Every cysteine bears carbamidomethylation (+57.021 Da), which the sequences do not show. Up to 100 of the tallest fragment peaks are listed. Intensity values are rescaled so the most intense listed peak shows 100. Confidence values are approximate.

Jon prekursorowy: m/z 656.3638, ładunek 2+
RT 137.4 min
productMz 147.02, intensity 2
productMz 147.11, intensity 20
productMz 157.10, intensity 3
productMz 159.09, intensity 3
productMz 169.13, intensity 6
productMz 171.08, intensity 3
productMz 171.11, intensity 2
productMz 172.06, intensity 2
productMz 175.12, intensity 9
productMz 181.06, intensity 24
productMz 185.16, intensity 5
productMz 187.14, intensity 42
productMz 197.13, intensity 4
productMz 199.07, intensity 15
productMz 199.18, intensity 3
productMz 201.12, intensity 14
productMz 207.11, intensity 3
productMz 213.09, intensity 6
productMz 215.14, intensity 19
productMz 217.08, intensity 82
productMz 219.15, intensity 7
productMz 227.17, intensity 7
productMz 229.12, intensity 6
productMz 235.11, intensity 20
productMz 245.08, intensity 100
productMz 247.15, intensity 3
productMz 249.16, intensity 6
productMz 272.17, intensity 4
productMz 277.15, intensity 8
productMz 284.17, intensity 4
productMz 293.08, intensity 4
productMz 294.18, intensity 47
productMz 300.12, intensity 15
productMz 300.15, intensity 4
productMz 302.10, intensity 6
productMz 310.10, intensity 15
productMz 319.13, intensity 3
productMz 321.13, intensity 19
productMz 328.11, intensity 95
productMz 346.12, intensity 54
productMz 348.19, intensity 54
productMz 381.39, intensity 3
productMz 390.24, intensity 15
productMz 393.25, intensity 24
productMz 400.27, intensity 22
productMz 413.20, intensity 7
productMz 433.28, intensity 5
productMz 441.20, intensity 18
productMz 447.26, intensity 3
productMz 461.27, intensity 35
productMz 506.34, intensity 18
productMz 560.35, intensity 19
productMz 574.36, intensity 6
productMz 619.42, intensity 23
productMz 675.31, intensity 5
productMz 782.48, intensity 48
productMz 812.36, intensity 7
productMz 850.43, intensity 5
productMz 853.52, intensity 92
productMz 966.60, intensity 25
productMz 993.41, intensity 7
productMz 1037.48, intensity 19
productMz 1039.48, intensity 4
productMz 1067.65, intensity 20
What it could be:
* DETIAYLLVFK (prob. 99%)
Mods: none
Molecular formula: C63H98N12O18
Monoisotopic mass: 1310.7122 Da
Precursor mass error: +0.6 ppm
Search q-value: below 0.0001
Order taken from the database: D1-E2
Peak assignments:
245.08 b2
328.11 b3-H2O
853.52 y7
217.08 a2
346.12 b3
348.19 internal-IAY
782.48 y6
294.18 y2
187.14 internal-TI-CO
966.60 y8
393.25 y3
619.42 y5
1067.65 y9
235.11 internal-AY
147.11 y1
215.14 internal-TI
506.34 y4
441.20 b4-H2O
390.24 internal-YLL
277.15 y2-NH3
227.17 internal-LL
219.15 internal-VF-CO
197.13 internal-TI-H2O
207.11 internal-AY-CO
247.15 internal-VF
199.18 internal-LL-CO

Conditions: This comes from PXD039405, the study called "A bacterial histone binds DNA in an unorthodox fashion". The sample: organism: Bdellovibrio bacteriovorus; material: cells; extract: whole cell extract; method: Q Exactive, HCD, 120 min gradient. Protein cleavage by trypsin. The spectra were recorded with HCD fragmentation.